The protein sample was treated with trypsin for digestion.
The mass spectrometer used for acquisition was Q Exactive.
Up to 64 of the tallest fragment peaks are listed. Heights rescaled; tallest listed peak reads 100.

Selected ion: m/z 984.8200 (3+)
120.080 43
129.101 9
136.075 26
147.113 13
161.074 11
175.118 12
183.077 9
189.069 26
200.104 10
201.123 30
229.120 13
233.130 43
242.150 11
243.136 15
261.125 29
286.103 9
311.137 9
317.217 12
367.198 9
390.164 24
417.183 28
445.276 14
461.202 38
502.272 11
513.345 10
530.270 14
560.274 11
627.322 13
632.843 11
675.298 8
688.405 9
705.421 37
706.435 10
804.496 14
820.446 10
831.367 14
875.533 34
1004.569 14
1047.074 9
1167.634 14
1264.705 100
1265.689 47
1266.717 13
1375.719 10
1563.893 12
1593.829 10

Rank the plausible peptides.
GMLDIGDESLTDLEAQPYEAVFLQAVK
Probability: 99%

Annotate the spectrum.
imm F 120.08; y1-H2O 129.10; imm Y 136.08; y1 147.11; a2 161.07; b2 189.07; int. AQ 200.10; int. SL 201.12; int. LD 229.12; int. PY-CO 233.13; int. LQ 242.15; int. PY 261.13; y3 317.22; int. PYE 390.16; b4 417.18; y4 445.28; int. PYEA 461.20; a5 502.27; b5 530.27; int. PYEAV 560.27; y11 2+ 632.84; y6-NH3 688.41; y6 705.42; y7 804.50; b8 831.37; y8 875.53; y9 1004.57; y10 1167.63; y11 1264.71; y12-NH3 1375.72

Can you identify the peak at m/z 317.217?
That's y3 at m/z 317.217, in other words the last 3 residues (AVK), charge 1+.

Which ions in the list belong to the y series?
y1, y3, y4, y6, y7, y8, y9, y10 and y11.

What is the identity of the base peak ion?
Ion y11 is the peak at m/z 1264.705: the last 11 residues (PYEAVFLQAVK), charge 1+.

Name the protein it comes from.
Endoplasmic reticulum protein SC65 (P3h4, Q64375), residues 193 to 219.